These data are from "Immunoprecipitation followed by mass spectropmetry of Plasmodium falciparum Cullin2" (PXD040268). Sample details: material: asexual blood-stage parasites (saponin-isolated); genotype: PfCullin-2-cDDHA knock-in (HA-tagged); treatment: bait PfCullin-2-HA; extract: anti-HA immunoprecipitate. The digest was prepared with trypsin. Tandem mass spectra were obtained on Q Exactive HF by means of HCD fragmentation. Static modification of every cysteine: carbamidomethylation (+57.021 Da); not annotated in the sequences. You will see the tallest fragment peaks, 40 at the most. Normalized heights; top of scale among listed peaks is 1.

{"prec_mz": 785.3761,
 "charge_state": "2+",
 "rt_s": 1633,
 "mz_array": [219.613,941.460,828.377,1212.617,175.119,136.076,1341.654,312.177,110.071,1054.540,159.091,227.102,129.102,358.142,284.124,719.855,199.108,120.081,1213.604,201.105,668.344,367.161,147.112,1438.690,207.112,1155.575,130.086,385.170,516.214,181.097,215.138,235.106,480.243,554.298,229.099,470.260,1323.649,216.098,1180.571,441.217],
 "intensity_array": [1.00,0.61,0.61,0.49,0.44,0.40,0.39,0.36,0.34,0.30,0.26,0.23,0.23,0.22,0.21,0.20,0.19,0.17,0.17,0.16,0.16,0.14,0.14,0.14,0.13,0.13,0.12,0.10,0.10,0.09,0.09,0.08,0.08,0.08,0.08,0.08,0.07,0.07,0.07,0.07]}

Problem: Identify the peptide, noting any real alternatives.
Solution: MPEGTLICNLEHR [very high, 99%]

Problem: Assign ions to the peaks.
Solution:
* 110.071 = Imm-H
* 175.119 = y1
* 199.108 = internal PE-CO
* 201.105 = a2
* 215.138 = internal TL
* 227.102 = internal PE
* 229.099 = b2
* 284.124 = internal PEG
* 312.177 = y2
* 358.142 = b3
* 385.170 = internal PEGT
* 441.217 = y3
* 516.214 = b5
* 554.298 = y4
* 668.344 = y5
* 719.855 = y12(2+)
* 828.377 = y6
* 941.460 = y7
* 1054.540 = y8
* 1155.575 = y9
* 1212.617 = y10
* 1323.649 = y11-H2O
* 1341.654 = y11
* 1438.690 = y12